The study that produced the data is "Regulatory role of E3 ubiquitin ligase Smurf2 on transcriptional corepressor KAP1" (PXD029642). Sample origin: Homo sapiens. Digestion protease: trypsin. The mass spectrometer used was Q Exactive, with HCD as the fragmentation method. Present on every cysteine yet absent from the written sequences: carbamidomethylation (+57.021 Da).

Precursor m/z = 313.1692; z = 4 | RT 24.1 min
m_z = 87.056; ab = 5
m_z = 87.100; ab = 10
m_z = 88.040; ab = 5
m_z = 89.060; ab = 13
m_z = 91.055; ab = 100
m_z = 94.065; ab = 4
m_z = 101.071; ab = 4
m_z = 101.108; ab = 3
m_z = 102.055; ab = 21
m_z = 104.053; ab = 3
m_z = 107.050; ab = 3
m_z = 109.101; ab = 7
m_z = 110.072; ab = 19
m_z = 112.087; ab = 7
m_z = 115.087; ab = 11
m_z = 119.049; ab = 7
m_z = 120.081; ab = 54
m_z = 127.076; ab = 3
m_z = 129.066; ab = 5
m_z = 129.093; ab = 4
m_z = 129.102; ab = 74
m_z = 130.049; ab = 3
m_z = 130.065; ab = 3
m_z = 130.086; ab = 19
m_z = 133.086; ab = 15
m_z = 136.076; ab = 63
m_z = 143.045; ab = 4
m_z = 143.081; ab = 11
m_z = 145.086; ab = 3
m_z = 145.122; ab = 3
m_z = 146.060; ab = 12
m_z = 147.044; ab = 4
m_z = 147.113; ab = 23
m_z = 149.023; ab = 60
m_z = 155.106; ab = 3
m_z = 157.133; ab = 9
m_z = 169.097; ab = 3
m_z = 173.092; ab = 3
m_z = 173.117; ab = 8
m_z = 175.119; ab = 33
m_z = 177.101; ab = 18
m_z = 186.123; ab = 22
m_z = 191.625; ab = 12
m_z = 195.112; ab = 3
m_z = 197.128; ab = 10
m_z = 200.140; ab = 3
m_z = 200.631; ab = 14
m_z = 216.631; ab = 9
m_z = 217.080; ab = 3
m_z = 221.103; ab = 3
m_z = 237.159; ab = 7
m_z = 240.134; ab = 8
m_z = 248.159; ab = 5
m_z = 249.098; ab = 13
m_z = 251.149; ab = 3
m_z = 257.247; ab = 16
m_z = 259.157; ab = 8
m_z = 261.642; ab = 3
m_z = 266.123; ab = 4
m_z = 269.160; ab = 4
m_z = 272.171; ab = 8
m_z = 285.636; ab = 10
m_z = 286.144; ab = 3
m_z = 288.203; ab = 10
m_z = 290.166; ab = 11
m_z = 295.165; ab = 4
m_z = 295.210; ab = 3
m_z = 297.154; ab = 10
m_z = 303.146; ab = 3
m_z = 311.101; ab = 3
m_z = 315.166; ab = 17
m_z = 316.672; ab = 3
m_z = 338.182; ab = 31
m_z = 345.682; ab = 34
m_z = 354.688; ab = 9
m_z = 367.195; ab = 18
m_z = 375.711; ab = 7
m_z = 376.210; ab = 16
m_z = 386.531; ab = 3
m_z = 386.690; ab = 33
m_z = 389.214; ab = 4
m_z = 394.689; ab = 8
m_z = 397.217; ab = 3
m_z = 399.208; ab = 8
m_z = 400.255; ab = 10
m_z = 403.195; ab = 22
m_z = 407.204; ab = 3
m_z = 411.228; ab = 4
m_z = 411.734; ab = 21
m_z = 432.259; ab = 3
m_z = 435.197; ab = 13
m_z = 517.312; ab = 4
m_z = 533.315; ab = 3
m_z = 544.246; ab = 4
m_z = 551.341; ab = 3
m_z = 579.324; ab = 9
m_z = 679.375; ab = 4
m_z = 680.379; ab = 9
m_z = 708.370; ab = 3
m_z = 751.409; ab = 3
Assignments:
147.113	y1+ +K
432.259	y3+ +RE
216.631	y3++
579.324	y4+ +F
290.166	y4++
708.370	y5+ +E
354.688	y5++
186.123	b2+ +GK
315.166	b3+ +E
129.102	y1-H2O+
130.086	y1-NH3+
345.682	y5-H2O++
403.195	y6-NH3++
169.097	b2-NH3+
297.154	b3-H2O+
411.228	b4-NH3+
87.056	imm N
101.108	imm K
102.055	imm E
112.087	imm R-NH3
120.081	imm F
Top candidate: GKELNEFREK (98%)
Formula: C54H88N16O18; Theoretical neutral mass: 1248.6463 Da; Precursor error: +1.2 ppm; Bonds covered: 6 of 9; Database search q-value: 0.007; Protein match: Prefoldin subunit 2 (PFDN2, Q9UHV9); Position in protein: 112-121; Taxon: Homo sapiens; Measured neutral mass: 1248.648 Da; Order not fixed by the main ion series: G1-K2, L4-N5, R8-E9